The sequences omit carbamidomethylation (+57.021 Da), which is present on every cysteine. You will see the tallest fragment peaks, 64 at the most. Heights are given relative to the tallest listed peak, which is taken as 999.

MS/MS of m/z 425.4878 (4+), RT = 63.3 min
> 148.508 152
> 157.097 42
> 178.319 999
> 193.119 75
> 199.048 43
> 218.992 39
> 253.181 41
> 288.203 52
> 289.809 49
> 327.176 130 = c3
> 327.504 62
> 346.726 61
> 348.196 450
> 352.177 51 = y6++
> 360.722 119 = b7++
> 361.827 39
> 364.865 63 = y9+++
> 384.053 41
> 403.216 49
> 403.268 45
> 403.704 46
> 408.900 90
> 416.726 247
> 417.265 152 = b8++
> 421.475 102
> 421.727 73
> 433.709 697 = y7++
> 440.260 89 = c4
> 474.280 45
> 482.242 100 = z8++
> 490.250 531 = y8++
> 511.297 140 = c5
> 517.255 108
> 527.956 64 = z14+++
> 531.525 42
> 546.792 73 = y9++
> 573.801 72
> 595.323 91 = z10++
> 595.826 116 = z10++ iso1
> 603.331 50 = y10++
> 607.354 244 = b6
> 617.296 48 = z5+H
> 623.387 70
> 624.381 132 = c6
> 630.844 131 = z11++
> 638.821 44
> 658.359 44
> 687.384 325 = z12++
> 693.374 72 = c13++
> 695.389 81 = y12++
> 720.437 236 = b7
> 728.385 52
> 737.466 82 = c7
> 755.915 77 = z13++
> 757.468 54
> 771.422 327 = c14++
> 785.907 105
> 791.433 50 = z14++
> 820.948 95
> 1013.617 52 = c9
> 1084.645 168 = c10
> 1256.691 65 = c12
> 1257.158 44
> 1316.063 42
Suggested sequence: TAHIALLLYADGERR (99%)
Modifications: none
Explained intensity: 56%
Observed mass: 1697.922 Da
Stretches of unproven order: D11-G12

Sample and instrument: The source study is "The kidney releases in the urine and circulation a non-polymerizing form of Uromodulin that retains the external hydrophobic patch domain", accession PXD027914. Conditions of this sample: organism: Homo sapiens; method: Orbitrap Fusion Lumos, trypsin digest, EThcD. Digestion enzyme: trypsin. Method used for fragmentation: EThcD.